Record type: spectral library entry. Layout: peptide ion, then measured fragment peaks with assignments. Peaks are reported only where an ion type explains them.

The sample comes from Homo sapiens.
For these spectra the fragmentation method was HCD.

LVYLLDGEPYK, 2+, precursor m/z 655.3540
(129.102, 34) "y1-H2O" | (130.086, 23) "y1-NH3" |
(136.075, 426) "Y immonium" | (147.112, 65) "y1" |
(185.164, 845) "a2" | (199.180, 18) "int. LL-CO" |
(213.159, 511) "b2" | (227.174, 21) "int. LL" |
(233.128, 70) "int. PY-CO" | (235.144, 34) "int. VY-CO" |
(249.159, 326) "int. YL-CO" | (261.123, 78) "int. PY" |
(263.138, 59) "int. VY" | (277.154, 198) "int. YL" |
(302.098, 16) "int. DGE" | (310.175, 62) "y2" |
(376.222, 320) "b3" | (389.217, 43) "y3-H2O" |
(390.238, 55) "int. YLL" | (407.228, 706) "y3" |
(415.184, 19) "int. LDGE" | (461.311, 54) "a4" |
(489.306, 62) "b4" | (505.267, 30) "int. YLLD" |
(518.262, 44) "y4-H2O" | (536.271, 26) "y4" |
(593.292, 414) "y5" | (690.309, 16) "y6-H2O" |
(708.318, 437) "y6" | (803.393, 20) "y7-H2O" |
(821.401, 854) "y7" | (916.474, 15) "y8-H2O" |
(934.486, 410) "y8" | (1079.536, 22) "y9-H2O" |
(1080.517, 18) "y9-NH3" | (1097.549, 1000) "y9" |
(1196.613, 81) "y10"
Probability correct: 99%

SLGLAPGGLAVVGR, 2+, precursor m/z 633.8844
(143.118, 31) "int. LG-CO" | (155.082, 10) "int. PG" |
(171.113, 49) "int. LG" | (173.129, 146) "a2" |
(175.119, 11) "y1" | (201.124, 71) "b2" |
(232.141, 13) "y2" | (240.135, 12) "b3-H2O" |
(242.151, 28) "int. GLA" | (258.145, 191) "b3" |
(331.210, 12) "y3" | (343.235, 68) "a4" |
(353.219, 44) "b4-H2O" | (371.230, 59) "b4" |
(396.225, 12) "int. PGGLA" | (413.252, 44) "y9²⁺" |
(414.272, 89) "a5" | (424.257, 70) "b5-H2O" |
(442.267, 71) "b5" | (448.770, 13) "y10²⁺" |
(495.294, 12) "int. PGGLAV" | (501.316, 29) "y5" |
(614.401, 11) "y6" | (671.422, 14) "y7" |
(728.444, 56) "y8" | (825.497, 1000) "y9" |
(896.534, 219) "y10" | (1009.619, 11) "y11" |
(1066.640, 91) "y12"
Probability correct: 99%

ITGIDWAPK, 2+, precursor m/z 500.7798
(129.103, 118) "y1-H2O" | (130.087, 51) "y1-NH3" |
(131.082, 25) "int. TG-CO" | (143.117, 54) "int. GI-CO" |
(147.113, 133) "y1" | (159.077, 41) "int. TG" |
(159.092, 141) "W immonium" | (171.113, 29) "int. GI" |
(187.144, 684) "a2" | (197.129, 91) "b2-H2O" |
(215.139, 307) "b2" | (226.155, 159) "y2-H2O" |
(244.166, 975) "y2" | (254.150, 131) "b3-H2O" |
(258.124, 44) "int. WA" | (272.160, 41) "b3" |
(274.119, 46) "int. DW-CO" | (286.140, 63) "int. GID" |
(302.114, 98) "int. DW" | (315.203, 310) "y3" |
(373.151, 70) "int. DWA" | (387.188, 90) "int. TGID" |
(598.300, 42) "y5-H2O" | (599.287, 43) "y5-NH3" |
(616.310, 365) "y5" | (729.394, 99) "y6" |
(786.415, 1000) "y7" | (869.454, 54) "y8-H2O" |
(887.463, 814) "y8"
Probability correct: 99%